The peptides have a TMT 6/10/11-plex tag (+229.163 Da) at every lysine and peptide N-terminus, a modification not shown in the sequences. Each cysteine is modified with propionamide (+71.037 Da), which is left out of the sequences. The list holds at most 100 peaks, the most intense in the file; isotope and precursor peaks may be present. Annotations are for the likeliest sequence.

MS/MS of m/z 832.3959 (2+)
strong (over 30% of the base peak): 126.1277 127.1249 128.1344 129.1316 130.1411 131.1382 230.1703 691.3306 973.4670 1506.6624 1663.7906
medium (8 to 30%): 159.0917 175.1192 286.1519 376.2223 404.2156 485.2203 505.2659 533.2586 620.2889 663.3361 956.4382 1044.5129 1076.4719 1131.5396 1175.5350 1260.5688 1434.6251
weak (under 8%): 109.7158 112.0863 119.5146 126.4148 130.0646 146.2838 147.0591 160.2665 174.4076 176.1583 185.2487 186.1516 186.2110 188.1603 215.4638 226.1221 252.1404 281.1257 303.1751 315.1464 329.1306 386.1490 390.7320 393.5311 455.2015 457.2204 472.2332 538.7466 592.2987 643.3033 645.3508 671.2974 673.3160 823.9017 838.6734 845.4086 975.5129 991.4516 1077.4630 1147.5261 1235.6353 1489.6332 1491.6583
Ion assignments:
- 175.1192: y1
- 303.1751: y2
- 645.3508: y5
- 973.4670: y8
- 1044.5129: y9
- 1131.5396: y10
- 1260.5688: y11
- 404.2156: b1
- 533.2586: b2
- 620.2889: b3
- 691.3306: b4
- 845.4086: b6
- 1076.4719: b8
- 1175.5350: b9
- 286.1519: y2-NH3
- 472.2332: y3-NH3
- 956.4382: y8-NH3
- 673.3160: b4-H2O
- 376.2223: a1
- 505.2659: a2
- 592.2987: a3
- 663.3361: a4
- 1663.7906: precursor
- 315.1464: internal-WQ
- 329.1306: internal-PGC
- 386.1490: internal-PGCG
- 485.2203: internal-PGCGV
- 671.2974: internal-PGCGVW
- 112.0863: imm. R-NH3
- 159.0917: imm. W
- 230.1703: cleaved tag
- 126.1277: tag reporter
- 127.1249: tag reporter
- 128.1344: tag reporter
- 129.1316: tag reporter
- 130.1411: tag reporter
- 131.1382: tag reporter
Peptide call: CESAPGCGVWQR
Conf.: confident, 99%
Mods: only the fixed ones | Molecular formula: C67[13C]4H111N20[15N]O21S2 | Precursor mass error: -2.2 ppm | Bonds covered: 10 of 11 | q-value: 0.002 | Residues the ladder does not order: P5-G6

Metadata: Sample: Mus musculus. Conditions of this sample: material: brain myelin; mixed conditions: wild type and FA2H knockout at 6, 13 and 17 months. The protease here was trypsin. Instrument for these spectra: LTQ Orbitrap Velos. Where isotope peaks gave a fragment's charge, it was converted to its singly charged m/z.